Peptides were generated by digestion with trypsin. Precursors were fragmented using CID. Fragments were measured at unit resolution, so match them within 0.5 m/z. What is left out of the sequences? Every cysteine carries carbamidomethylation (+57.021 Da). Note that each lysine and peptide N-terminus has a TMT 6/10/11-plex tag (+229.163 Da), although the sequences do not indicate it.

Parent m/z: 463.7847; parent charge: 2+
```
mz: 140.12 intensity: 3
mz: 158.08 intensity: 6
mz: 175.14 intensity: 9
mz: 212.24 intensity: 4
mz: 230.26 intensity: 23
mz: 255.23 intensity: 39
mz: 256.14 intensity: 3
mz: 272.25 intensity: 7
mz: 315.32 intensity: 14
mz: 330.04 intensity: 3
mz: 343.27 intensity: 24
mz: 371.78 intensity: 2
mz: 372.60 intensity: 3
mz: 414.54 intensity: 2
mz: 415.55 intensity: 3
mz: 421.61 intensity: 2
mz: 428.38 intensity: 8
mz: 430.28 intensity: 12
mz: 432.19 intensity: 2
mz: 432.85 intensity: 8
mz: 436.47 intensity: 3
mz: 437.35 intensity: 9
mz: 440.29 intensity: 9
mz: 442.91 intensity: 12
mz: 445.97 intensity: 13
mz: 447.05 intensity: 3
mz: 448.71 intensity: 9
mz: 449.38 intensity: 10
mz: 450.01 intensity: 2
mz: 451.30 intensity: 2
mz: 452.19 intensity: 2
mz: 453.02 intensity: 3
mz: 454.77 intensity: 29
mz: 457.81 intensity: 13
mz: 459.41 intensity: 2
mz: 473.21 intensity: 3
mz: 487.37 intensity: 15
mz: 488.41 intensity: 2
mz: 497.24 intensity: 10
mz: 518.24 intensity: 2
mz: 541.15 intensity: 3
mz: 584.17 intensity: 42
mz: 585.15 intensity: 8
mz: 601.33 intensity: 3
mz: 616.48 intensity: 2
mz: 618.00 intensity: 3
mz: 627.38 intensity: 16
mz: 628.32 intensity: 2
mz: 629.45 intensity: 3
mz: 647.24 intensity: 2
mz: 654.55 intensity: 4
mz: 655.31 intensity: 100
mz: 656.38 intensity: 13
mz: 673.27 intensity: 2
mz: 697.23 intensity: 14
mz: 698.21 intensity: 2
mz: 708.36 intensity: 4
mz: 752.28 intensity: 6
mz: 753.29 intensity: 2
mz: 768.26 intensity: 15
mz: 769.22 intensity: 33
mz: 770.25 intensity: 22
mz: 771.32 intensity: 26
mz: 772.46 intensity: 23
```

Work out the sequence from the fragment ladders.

With m/z 463.7847 and charge 2+, the precursor has a neutral mass of 925.555 Da.

y ladder, read from the C-terminal end, beginning with water plus a proton (19.018):
y1 175.14: +156.12 = R
y2 272.25: +97.11 = P
y4 440.29: +168.04 = a gap, perhaps A + P
y5 497.24: +56.95 = G
y6 584.17: +86.93 = S
Spacing between the final y ion and MH+: 342.39 = L/I with the terminal +229.16

Start at 1.007 (a proton) and follow the b series from the N-terminus:
b2 430.28: +429.27 = a gap, perhaps A + E, or L/I + S, or T + V, after taking off the terminal +229.16
b3 487.37: +57.09 = G
b5 655.31: +167.94 = a gap, perhaps A + P
Subtract the last b ion from the whole peptide (MH+, less water): 253.24 = a gap, perhaps P + R

These singly charged ions give only part of the sequence: LSG{167.94}PR. L = Leu or Ile.

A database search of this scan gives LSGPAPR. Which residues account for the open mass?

The gap of 167.94 is PA, calculated 168.090.
Peptide mass: 925.555 Da (calculated).

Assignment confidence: firm
Identified fragments: 655.31 (b5), 584.17 (y6), 255.23 (y2-NH3), 454.77 (p-H2O 2+), 343.27 (b1 or y3), 487.37 (b3), 315.32 (a1), 656.38 (b5 isotope), 430.28 (b2), 497.24 (y5), 440.29 (y4), 175.14 (y1), 585.15 (y6 isotope), 272.25 (y2), 158.08 (y1-NH3), 459.41 (a3), 488.41 (b3 isotope)